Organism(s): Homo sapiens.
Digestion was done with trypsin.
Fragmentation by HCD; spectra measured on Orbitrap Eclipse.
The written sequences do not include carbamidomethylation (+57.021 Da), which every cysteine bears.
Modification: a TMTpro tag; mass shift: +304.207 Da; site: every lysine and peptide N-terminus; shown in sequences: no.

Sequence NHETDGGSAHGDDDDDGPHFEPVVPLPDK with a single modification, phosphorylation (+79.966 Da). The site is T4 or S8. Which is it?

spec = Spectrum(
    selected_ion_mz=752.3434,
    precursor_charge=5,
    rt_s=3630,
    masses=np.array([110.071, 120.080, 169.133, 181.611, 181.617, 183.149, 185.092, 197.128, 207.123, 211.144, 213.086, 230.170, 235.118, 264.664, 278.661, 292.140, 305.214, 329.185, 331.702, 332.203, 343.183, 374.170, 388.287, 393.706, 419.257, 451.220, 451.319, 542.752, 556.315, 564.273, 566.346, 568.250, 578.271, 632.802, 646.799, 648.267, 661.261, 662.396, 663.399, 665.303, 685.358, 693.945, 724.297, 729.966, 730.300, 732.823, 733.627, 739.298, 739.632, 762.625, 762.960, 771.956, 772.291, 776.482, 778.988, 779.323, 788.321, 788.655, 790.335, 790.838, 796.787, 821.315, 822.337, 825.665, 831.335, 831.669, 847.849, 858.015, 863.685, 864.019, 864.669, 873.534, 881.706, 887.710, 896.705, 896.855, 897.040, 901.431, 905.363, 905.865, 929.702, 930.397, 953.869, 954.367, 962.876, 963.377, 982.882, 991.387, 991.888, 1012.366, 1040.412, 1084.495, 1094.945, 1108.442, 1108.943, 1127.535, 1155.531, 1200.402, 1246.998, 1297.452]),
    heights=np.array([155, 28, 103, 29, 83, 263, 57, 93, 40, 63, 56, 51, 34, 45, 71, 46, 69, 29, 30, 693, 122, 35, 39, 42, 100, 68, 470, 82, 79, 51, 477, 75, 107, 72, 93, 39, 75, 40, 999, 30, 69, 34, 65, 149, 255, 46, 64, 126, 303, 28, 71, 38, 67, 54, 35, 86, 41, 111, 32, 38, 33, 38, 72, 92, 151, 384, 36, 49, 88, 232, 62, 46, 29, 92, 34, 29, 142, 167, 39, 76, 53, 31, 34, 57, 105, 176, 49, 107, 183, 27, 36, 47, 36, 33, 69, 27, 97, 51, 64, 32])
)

S8 is the modified position, so the peptide reads NHETDGGS[Phospho]AHGDDDDDGPHFEPVVPLPDK. Placement on S8 fits b4++ at 393.706, b5++ at 451.220 and b5 at 901.431; placement on T4 does not.

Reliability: very strong
Ions assigned: {"y3": 663.399, "y3++": 332.203, "y2": 566.346, "y1": 451.319, "int. PL-CO": 183.149, "b17-H3PO4++ 13C": 991.888, "b16-H3PO4++ 13C": 963.377, "b5": 901.431, "Imm-H": 110.071, "b3++": 343.183, "b9-H3PO4++": 578.271, "b17-H3PO4++": 991.387, "b16-H3PO4++": 962.876, "int. PV-CO": 169.133, "b1": 419.257, "b9-H3PO4": 1155.531, "b10-H3PO4++": 646.799, "int. PV": 197.128, "b8-H3PO4++": 542.752, "b2": 556.315, "b15-H3PO4++ 13C": 905.865, "b2++": 278.661, "b3": 685.358, "cleaved tag": 305.214, "b19-H3PO4++ 13C": 1108.943, "b5++": 451.220, "b19+++ 13C": 772.291, "b11++": 724.297, "int. PL": 211.144, "int. PD-CO": 185.092, "int. PD": 213.086, "y4": 776.482, "b8-H3PO4": 1084.495, "y5": 873.534, "int. GPH": 292.140, "b12-H3PO4++": 732.823, "b4++": 393.706, "int. PH-CO": 207.123, "b15-H3PO4++": 905.363, "b19+++": 771.956, "b13-H3PO4++ 13C": 790.838, "b14-H3PO4++": 847.849, "int. FEP": 374.170, "int. PH": 235.118, "b19-H3PO4++": 1108.442, "b13-H3PO4++": 790.335, "Imm-F": 120.080}